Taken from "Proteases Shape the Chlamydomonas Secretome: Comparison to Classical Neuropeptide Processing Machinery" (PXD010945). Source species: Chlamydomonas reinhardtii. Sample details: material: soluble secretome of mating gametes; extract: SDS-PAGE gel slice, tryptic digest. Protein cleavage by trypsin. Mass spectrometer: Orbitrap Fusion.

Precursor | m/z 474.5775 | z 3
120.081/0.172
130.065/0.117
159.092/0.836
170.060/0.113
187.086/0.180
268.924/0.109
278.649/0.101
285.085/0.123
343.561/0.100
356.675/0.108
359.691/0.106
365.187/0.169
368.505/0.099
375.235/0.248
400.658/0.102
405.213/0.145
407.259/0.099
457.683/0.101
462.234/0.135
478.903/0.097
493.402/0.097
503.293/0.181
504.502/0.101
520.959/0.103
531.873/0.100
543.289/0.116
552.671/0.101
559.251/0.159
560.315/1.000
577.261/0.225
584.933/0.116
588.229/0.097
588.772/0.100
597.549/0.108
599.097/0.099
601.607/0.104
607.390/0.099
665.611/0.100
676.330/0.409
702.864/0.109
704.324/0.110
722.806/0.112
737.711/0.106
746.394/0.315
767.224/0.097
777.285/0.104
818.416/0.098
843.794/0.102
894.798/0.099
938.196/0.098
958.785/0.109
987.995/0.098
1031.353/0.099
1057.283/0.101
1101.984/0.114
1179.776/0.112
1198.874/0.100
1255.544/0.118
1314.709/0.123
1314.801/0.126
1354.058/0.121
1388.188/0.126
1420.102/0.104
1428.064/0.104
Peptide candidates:
  KAFDDVWGQLSR (confident, 99%)
Elemental formula: C64H96N18O19
Error: +0.5 ppm
Share of listed intensity explained: 41%
Bond coverage: 6 of 11
Species: Chlamydomonas reinhardtii
Precursor neutral mass: 1420.711 Da
Order not shown by the fragments: K1-D4, L10-R12
Marked peaks:
120.081/0.172 [F immonium]
130.065/0.117 [?]
159.092/0.836 [W immonium]
170.060/0.113 [?]
187.086/0.180 [?]
268.924/0.109 [?]
278.649/0.101 [?]
285.085/0.123 [?]
343.561/0.100 [?]
356.675/0.108 [?]
359.691/0.106 [?]
365.187/0.169 [y6-NH3++]
368.505/0.099 [?]
375.235/0.248 [y3]
400.658/0.102 [?]
405.213/0.145 [?]
407.259/0.099 [?]
457.683/0.101 [?]
462.234/0.135 [b4]
478.903/0.097 [?]
493.402/0.097 [?]
503.293/0.181 [y4]
504.502/0.101 [?]
520.959/0.103 [?]
531.873/0.100 [?]
543.289/0.116 [y5-NH3]
552.671/0.101 [?]
559.251/0.159 [b5-H2O]
560.315/1.000 [y5]
577.261/0.225 [b5]
584.933/0.116 [?]
588.229/0.097 [?]
588.772/0.100 [?]
597.549/0.108 [?]
599.097/0.099 [?]
601.607/0.104 [?]
607.390/0.099 [?]
665.611/0.100 [?]
676.330/0.409 [b6]
702.864/0.109 [?]
704.324/0.110 [?]
722.806/0.112 [?]
737.711/0.106 [?]
746.394/0.315 [y6]
767.224/0.097 [?]
777.285/0.104 [?]
818.416/0.098 [?]
843.794/0.102 [?]
894.798/0.099 [?]
938.196/0.098 [?]
958.785/0.109 [?]
987.995/0.098 [?]
1031.353/0.099 [?]
1057.283/0.101 [?]
1101.984/0.114 [?]
1179.776/0.112 [?]
1198.874/0.100 [?]
1255.544/0.118 [?]
1314.709/0.123 [?]
1314.801/0.126 [?]
1354.058/0.121 [?]
1388.188/0.126 [?]
1420.102/0.104 [?]
1428.064/0.104 [?]